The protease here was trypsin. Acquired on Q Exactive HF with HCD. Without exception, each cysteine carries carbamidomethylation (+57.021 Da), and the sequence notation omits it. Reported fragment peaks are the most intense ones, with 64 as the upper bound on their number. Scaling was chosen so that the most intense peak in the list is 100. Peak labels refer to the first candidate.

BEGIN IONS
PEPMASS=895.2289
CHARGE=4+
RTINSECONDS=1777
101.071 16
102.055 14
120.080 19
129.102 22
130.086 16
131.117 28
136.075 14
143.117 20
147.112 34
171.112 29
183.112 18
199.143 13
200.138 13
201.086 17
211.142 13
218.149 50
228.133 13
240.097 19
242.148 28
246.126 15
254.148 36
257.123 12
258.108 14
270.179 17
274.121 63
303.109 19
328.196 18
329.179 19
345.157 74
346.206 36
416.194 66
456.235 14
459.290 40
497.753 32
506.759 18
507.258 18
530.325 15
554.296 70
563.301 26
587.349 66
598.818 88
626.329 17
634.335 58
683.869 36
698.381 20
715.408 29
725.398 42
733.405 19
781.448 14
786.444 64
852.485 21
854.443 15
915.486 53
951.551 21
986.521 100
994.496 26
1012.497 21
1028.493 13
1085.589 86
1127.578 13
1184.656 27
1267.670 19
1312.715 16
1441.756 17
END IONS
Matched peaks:
y1 +K	147.112
y2 +A	218.149
y3 +Q	346.206
y4 +L	459.290
y5 +A	530.325
y6 +G	587.349
y7 +Q	715.408
y8 +A	786.444
y9 +E	915.486
y10 +A	986.521
y11 +V	1085.589
y12 +V	1184.656
y13 +Q	1312.715
y14 +E	1441.756
b2 +LC	274.121
b3 +A	345.157
b4 +A	416.194
b6 +PL	626.329
b7 +V	725.398
b8 +E	854.443
b13	1267.670
y1-H2O	129.102
y1-NH3	130.086
y2-H2O	200.138
y3-H2O	328.196
y3-NH3	329.179
y7-NH3	698.381
b10-H2O	994.496
a2	246.126
AV-CO internal	143.117
AV internal	171.112
VV internal	199.143
AE internal	201.086
PL internal	211.142
QV internal	228.133
EQ-H2O internal	240.097
LQ internal	242.148
AAN internal	257.123
EQ internal	258.108
AVV internal	270.179
CAA internal	303.109
immonium Q	101.071
immonium E	102.055
Possible sequences: {"LCAAPLVEGTLAAVVAANSGASLEQVVAEAQGALQAK": "99%"}
Calculated mass: 3576.8821 Da | Precursor mass error: +1.2 ppm | Explained intensity: 69% | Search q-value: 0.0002 | Observed mass: 3576.886 Da